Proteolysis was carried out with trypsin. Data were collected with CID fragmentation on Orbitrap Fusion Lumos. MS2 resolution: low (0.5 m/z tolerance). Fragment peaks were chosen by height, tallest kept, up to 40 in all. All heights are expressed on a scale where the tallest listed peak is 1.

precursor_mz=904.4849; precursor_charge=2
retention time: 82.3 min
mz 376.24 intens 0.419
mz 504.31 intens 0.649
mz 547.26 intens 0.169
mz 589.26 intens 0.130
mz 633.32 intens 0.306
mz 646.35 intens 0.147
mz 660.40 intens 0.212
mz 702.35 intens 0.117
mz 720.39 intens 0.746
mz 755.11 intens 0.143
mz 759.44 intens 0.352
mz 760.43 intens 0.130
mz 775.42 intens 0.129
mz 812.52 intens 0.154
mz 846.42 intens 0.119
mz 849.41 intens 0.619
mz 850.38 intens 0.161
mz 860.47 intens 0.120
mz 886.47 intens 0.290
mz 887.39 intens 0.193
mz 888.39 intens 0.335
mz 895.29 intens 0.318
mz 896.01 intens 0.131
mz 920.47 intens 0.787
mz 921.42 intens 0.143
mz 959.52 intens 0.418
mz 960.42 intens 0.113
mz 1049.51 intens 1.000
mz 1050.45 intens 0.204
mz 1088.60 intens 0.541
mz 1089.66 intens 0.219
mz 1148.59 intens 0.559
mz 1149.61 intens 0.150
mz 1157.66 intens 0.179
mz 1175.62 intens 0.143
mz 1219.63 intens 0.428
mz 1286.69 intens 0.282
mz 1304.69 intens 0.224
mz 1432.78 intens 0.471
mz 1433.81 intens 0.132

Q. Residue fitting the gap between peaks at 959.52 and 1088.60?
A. Here the gap is 129.08, a match for glutamate (E) with its residue mass of 129.04.

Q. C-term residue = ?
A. That is lysine (K).

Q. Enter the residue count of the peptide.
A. The peptide is 14 residues long.

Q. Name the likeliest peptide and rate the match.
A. IAYQLAVEAESEQK[+229.1629] [99%]

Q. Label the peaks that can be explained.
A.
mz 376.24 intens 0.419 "y1"
mz 504.31 intens 0.649 "y2"
mz 547.26 intens 0.169 "n/a"
mz 589.26 intens 0.130 "b5"
mz 633.32 intens 0.306 "y3"
mz 646.35 intens 0.147 "n/a"
mz 660.40 intens 0.212 "b6"
mz 702.35 intens 0.117 "y4-H2O"
mz 720.39 intens 0.746 "y4"
mz 755.11 intens 0.143 "n/a"
mz 759.44 intens 0.352 "b7"
mz 760.43 intens 0.130 "b7 M+1"
mz 775.42 intens 0.129 "n/a"
mz 812.52 intens 0.154 "y12^2+"
mz 846.42 intens 0.119 "n/a"
mz 849.41 intens 0.619 "y5"
mz 850.38 intens 0.161 "y5 M+1"
mz 860.47 intens 0.120 "a8"
mz 886.47 intens 0.290 "n/a"
mz 887.39 intens 0.193 "n/a"
mz 888.39 intens 0.335 "b8"
mz 895.29 intens 0.318 "prec-H2O^2+"
mz 896.01 intens 0.131 "n/a"
mz 920.47 intens 0.787 "y6"
mz 921.42 intens 0.143 "y6 M+1"
mz 959.52 intens 0.418 "b9"
mz 960.42 intens 0.113 "b9 M+1"
mz 1049.51 intens 1.000 "y7"
mz 1050.45 intens 0.204 "y7 M+1"
mz 1088.60 intens 0.541 "b10"
mz 1089.66 intens 0.219 "b10 M+1"
mz 1148.59 intens 0.559 "y8"
mz 1149.61 intens 0.150 "y8 M+1"
mz 1157.66 intens 0.179 "b11-H2O"
mz 1175.62 intens 0.143 "b11"
mz 1219.63 intens 0.428 "y9"
mz 1286.69 intens 0.282 "b12-H2O"
mz 1304.69 intens 0.224 "b12"
mz 1432.78 intens 0.471 "b13"
mz 1433.81 intens 0.132 "b13 M+1"

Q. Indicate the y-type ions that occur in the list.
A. y1, y2, y3, y4, y5, y6, y7, y8, y9 and y12.

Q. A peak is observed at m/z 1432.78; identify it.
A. What appears at m/z 1432.78 is b13, namely the first 13 residues (IAYQLAVEAESEQ), charge 1+.

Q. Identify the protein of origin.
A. Coatomer subunit beta' (COPB2, P35606), residues 656 to 669.